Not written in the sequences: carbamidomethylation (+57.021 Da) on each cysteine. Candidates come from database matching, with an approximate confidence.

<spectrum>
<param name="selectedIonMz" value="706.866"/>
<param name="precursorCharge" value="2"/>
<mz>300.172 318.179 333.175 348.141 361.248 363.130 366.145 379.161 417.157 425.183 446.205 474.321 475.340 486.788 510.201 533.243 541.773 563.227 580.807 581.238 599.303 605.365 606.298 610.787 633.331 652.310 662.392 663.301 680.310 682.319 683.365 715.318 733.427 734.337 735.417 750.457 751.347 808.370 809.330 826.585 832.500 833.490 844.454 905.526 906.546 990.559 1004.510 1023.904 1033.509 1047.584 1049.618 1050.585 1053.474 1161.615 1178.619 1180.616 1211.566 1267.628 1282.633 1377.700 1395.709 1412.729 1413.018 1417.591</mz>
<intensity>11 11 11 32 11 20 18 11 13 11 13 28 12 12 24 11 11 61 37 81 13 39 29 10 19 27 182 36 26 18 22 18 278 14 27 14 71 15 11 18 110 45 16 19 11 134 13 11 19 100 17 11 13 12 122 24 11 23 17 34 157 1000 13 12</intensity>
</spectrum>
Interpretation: FSMGSAVAGMLK[+86.0368]K (0.90)
Modifications: hydroxyisobutyrylation on K12
Chemical formula: C62H105N15O18S2
Calculated mass: 1411.7203 Da
Explained intensity: 75%
Cleavages seen: 11 of 12
Protein: Complex I assembly factor ACAD9, mitochondrial (Acad9, Q8JZN5)
Taxon: Mus musculus
Stretches of unproven order: K12-K13
Peak identities:
361.25	y2
474.32	y3
605.37	y4
662.39	y5
733.43	y6
832.50	y7
990.56	y9
1047.58	y10
1178.62	y11
633.33	y12 2+
366.15	b3
510.20	b5
581.24	b6
680.31	b7
751.35	b8
808.37	b9
486.79	y9-H2O 2+
1161.62	y11-NH3
580.81	y11-H2O 2+
348.14	b3-H2O
563.23	b6-H2O
652.31	a7
1412.73	prec
363.13	int. SMGS

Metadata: The biological source of the sample is Mus musculus. Digestion of the proteins employed trypsin. The experiment used timsTOF Pro as its mass spectrometer. The software merged each recognised isotope cluster into one peak at charge 1.